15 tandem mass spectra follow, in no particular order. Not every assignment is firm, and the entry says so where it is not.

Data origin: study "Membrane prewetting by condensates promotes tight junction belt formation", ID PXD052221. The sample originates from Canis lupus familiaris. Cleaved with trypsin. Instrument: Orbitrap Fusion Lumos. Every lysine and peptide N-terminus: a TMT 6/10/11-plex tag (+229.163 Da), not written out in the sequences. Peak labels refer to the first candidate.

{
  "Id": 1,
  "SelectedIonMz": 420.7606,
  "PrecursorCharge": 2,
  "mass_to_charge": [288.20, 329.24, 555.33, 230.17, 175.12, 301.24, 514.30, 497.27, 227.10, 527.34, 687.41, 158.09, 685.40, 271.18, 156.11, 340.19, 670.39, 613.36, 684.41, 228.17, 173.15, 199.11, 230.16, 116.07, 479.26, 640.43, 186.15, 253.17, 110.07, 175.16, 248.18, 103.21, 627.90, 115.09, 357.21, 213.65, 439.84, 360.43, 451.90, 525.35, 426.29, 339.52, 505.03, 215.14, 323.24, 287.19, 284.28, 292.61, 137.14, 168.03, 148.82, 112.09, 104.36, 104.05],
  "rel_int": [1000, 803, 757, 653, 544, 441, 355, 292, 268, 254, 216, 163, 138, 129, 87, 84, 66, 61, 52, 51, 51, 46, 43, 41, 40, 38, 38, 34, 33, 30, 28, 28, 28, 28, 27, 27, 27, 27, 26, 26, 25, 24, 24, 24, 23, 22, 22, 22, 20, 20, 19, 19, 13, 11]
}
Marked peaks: nothing assigned
Match: not identified
Measured neutral mass: 839.507 Da

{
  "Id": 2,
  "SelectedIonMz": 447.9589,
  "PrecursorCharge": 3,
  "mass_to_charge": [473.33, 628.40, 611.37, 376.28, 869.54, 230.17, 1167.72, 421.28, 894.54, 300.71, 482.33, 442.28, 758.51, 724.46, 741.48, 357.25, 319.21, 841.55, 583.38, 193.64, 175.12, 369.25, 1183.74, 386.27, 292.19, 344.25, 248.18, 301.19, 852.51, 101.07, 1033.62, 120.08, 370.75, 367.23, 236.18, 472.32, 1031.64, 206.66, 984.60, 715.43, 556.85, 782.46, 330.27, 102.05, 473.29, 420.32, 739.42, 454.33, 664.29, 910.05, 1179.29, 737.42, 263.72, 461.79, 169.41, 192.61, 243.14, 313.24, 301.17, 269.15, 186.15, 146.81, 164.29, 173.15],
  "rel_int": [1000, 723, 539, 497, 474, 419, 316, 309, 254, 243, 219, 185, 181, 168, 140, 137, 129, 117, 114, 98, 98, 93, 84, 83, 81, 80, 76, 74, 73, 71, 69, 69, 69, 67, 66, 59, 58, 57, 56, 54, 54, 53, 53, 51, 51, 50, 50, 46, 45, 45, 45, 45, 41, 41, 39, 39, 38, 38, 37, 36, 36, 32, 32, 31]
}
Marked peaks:
m/z 101.07: imm Q
m/z 102.05: imm E
m/z 193.64: b1(2+)
m/z 230.17: whole tag
m/z 243.14: IE internal
m/z 376.28: y1
m/z 386.27: b1
m/z 442.28: precursor-NH3(3+)
m/z 473.33: y2
m/z 482.33: b2-NH3
m/z 583.38: y3-H2O
m/z 611.37: b3-NH3
m/z 628.40: b3
m/z 724.46: b4-NH3
m/z 741.48: b4
m/z 841.55: a5
m/z 852.51: b5-NH3
m/z 869.54: b5
Match: RIEIQPK 0.75 / none of these 0.25
Measured neutral mass: 1340.855 Da

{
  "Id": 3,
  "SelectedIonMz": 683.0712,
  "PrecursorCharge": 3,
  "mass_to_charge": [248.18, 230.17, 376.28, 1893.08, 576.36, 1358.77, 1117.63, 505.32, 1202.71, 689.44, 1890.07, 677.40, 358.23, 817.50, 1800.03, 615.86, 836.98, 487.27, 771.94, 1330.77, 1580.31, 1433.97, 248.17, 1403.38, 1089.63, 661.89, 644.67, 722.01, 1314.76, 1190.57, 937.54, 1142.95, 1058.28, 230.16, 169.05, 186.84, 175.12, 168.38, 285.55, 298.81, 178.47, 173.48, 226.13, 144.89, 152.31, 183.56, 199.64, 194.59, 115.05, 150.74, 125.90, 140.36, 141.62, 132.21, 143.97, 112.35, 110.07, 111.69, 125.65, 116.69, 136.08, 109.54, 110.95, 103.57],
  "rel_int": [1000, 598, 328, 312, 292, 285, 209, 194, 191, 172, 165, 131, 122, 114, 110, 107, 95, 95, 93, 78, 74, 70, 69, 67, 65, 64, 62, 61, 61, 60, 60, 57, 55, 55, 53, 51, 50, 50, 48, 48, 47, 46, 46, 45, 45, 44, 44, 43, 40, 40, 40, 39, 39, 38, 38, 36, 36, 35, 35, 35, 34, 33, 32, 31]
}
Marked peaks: nothing assigned
Match: unassigned
Measured neutral mass: 2046.192 Da

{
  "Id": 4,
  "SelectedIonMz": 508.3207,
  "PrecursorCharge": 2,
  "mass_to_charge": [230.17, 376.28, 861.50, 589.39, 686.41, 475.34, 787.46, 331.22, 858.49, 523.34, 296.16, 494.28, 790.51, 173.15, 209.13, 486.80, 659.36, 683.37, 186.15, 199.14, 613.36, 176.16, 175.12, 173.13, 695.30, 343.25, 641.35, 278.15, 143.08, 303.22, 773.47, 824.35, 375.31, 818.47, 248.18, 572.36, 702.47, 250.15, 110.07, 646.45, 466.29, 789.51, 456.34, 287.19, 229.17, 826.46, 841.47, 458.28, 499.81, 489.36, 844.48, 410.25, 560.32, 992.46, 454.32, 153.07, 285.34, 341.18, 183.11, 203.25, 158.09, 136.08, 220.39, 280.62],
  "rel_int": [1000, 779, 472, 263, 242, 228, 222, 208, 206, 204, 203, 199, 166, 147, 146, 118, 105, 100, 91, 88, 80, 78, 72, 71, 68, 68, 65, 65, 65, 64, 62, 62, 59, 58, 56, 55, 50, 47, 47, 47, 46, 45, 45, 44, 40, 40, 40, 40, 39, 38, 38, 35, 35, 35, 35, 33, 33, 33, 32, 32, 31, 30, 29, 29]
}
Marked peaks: nothing assigned
Match: unknown
Measured neutral mass: 1014.627 Da

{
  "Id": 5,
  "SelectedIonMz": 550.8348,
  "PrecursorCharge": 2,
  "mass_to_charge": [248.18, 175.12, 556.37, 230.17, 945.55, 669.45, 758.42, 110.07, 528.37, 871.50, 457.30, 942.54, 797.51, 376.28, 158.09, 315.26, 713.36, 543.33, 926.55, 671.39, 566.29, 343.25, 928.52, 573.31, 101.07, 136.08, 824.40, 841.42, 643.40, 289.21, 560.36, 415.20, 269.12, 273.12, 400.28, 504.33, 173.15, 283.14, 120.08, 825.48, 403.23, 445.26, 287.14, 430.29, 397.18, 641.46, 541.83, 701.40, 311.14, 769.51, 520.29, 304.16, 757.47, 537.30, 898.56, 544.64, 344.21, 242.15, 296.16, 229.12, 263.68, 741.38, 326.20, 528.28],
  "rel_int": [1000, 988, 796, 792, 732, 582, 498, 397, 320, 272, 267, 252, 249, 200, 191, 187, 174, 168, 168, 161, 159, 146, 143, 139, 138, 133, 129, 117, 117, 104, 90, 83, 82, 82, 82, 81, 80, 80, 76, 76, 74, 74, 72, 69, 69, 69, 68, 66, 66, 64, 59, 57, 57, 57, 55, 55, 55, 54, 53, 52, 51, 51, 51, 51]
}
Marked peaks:
m/z 101.07: imm Q
m/z 158.09: y1-NH3
m/z 175.12: y1
m/z 230.17: whole tag
m/z 287.14: y2-NH3
m/z 304.16: y2
m/z 315.26: a1
m/z 343.25: b1
m/z 400.28: b2
m/z 415.20: y3-NH3
m/z 457.30: b3
m/z 528.28: y4-NH3
m/z 528.37: a4
m/z 541.83: precursor-H2O(2+)
m/z 556.37: b4
m/z 641.46: a5
m/z 669.45: b5
m/z 701.40: y6
m/z 758.42: y7
m/z 769.51: a6
m/z 797.51: b6
m/z 898.56: a7
m/z 926.55: b7
Match: LGGVLQER 0.95
Chemical formula: C45[13C]4H86N13[15N]O14; Bond coverage: 7 of 7; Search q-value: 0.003; Organism: Canis lupus; Measured neutral mass: 1099.655 Da

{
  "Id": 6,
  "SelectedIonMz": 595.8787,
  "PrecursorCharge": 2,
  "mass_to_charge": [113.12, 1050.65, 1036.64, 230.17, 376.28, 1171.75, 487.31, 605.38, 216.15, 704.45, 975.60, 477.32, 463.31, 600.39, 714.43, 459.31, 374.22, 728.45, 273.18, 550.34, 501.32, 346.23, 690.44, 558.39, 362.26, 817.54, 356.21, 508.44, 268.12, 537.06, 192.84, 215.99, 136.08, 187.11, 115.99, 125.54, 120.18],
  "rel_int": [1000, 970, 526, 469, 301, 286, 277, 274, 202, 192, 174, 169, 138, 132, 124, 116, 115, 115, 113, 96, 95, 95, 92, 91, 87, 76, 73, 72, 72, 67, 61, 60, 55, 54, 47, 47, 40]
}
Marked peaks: nothing assigned
Match: unidentified
Measured neutral mass: 1189.743 Da

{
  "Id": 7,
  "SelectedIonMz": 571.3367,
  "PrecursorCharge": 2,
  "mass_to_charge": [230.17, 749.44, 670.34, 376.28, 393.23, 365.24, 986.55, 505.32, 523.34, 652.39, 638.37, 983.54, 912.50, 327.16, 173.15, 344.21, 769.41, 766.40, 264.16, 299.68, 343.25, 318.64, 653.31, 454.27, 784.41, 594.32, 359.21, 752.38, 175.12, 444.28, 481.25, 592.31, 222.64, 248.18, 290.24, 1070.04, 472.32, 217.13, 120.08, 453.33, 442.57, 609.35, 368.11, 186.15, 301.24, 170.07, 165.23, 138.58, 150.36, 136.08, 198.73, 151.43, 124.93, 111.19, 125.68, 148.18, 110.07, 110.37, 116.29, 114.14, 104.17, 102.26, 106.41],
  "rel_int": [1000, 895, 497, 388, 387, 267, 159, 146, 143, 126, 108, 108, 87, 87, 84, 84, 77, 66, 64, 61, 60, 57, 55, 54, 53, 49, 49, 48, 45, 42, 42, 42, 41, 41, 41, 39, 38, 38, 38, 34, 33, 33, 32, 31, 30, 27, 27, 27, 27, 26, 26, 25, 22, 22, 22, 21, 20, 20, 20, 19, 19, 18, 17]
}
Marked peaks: nothing assigned
Match: not identified
Measured neutral mass: 1140.659 Da

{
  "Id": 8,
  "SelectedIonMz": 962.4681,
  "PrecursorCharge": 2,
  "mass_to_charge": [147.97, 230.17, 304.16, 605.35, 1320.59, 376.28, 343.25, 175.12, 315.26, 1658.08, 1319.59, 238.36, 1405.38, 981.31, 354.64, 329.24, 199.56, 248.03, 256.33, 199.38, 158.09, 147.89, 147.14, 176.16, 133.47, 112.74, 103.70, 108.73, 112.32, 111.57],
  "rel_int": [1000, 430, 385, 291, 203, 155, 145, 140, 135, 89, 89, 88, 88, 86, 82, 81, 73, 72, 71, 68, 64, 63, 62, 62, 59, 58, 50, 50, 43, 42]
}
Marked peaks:
m/z 158.09: y1-NH3
m/z 175.12: y1
m/z 230.17: whole tag
m/z 304.16: y2
m/z 315.26: a1
m/z 343.25: b1
m/z 605.35: b3
m/z 1319.59: y10
Match: IFDLQDWTQEDER 0.80 / none of these 0.20
Measured neutral mass: 1922.922 Da

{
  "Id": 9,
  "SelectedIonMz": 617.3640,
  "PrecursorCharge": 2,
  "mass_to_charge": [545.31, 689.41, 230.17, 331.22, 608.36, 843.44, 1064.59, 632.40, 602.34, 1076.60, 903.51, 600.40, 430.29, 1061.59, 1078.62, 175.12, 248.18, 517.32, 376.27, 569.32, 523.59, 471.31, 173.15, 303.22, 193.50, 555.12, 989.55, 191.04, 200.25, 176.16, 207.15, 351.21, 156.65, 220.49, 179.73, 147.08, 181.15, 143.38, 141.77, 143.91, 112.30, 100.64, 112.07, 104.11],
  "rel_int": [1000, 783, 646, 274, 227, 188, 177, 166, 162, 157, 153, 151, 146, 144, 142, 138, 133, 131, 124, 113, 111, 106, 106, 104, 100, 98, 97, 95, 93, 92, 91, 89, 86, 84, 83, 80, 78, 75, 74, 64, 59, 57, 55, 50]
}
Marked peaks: nothing assigned
Match: no reliable match
Measured neutral mass: 1232.713 Da

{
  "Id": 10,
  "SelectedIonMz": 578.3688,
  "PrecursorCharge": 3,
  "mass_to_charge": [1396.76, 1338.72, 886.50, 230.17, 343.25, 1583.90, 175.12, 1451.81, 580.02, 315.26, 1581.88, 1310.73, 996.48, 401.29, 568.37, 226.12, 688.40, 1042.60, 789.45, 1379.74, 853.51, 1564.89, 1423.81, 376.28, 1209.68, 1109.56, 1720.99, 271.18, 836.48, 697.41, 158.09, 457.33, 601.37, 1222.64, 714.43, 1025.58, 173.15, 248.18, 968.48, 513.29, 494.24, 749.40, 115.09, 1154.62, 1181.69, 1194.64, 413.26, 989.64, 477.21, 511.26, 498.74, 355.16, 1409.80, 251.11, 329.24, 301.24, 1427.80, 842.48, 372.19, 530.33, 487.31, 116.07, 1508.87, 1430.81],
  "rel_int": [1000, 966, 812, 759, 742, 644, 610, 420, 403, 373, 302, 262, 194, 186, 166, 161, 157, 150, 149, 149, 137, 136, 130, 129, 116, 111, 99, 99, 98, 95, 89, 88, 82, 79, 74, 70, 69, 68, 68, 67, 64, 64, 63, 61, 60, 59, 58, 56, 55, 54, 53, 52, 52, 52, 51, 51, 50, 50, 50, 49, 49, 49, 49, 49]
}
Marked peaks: nothing assigned
Match: none found
Measured neutral mass: 1732.085 Da

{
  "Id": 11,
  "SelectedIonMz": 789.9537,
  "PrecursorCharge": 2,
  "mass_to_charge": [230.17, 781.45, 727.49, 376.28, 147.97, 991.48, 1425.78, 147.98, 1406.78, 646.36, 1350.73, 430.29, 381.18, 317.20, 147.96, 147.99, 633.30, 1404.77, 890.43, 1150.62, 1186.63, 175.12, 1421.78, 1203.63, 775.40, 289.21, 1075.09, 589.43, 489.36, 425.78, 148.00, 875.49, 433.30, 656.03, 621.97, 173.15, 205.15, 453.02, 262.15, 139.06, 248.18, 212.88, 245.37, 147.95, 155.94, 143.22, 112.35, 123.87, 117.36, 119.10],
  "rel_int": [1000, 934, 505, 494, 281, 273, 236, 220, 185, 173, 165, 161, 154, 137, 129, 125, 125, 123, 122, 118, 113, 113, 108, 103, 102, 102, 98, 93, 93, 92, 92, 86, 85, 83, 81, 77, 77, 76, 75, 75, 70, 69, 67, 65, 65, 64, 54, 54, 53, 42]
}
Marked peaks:
m/z 230.17: whole tag
m/z 289.21: a1
m/z 317.20: b1
m/z 376.28: y1
m/z 430.29: b2
m/z 489.36: y2
m/z 646.36: b4
m/z 775.40: b5
m/z 991.48: b7
m/z 1203.63: b9
Match: SLSEETDVLK 0.90
Chemical formula: C63[13C]8H121N13[15N]2O24; Bond coverage: 7 of 9; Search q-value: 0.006; Organism: Canis lupus; Measured neutral mass: 1577.893 Da

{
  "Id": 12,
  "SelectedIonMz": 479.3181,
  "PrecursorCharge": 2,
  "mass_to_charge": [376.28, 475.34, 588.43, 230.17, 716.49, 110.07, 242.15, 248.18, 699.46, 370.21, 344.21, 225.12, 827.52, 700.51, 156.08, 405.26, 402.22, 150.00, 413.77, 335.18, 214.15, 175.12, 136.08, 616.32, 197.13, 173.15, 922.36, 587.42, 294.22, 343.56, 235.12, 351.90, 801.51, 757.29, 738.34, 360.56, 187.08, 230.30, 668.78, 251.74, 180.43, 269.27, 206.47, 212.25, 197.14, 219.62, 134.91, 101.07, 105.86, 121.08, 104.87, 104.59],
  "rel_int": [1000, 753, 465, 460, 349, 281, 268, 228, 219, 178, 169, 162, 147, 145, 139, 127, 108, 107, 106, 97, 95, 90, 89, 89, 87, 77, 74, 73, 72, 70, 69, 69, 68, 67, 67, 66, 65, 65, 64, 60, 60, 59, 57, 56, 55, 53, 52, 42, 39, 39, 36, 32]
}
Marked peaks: nothing assigned
Match: unidentified
Measured neutral mass: 956.622 Da

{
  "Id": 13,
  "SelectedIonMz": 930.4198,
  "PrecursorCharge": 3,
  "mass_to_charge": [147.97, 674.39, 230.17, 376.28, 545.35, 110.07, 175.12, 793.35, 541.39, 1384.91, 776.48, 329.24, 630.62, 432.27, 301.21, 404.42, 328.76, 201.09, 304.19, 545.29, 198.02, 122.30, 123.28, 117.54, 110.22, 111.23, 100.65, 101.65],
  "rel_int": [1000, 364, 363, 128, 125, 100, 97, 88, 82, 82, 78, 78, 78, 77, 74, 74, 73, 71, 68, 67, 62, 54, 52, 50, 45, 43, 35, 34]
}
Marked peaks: nothing assigned
Match: none found
Measured neutral mass: 2788.238 Da

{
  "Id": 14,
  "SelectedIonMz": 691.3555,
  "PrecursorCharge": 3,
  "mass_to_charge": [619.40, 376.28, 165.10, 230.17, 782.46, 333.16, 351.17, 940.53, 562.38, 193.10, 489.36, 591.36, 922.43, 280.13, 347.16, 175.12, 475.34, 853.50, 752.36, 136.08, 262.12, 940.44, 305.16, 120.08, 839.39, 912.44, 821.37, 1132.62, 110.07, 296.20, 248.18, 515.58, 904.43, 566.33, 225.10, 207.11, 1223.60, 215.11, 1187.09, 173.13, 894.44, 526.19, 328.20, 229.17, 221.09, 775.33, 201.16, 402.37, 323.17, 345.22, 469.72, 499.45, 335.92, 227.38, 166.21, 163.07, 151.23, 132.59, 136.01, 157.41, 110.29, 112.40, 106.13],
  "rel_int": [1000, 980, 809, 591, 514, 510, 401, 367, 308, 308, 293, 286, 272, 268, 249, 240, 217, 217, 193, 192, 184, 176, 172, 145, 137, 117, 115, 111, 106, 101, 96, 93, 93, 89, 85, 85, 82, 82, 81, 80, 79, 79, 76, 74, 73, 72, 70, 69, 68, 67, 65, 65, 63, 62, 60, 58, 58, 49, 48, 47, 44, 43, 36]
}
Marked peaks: nothing assigned
Match: unassigned
Measured neutral mass: 2071.045 Da

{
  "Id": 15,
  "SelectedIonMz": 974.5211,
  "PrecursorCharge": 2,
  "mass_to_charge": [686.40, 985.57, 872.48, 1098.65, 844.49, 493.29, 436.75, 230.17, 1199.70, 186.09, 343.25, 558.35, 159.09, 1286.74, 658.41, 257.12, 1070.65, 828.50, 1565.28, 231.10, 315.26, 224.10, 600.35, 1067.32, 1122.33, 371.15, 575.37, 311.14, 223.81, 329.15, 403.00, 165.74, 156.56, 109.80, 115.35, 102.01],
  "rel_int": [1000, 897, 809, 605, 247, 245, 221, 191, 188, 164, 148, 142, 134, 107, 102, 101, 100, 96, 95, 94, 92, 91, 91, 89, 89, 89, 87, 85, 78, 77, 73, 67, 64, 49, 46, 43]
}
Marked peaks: nothing assigned
Match: no peptide assigned
Measured neutral mass: 1947.028 Da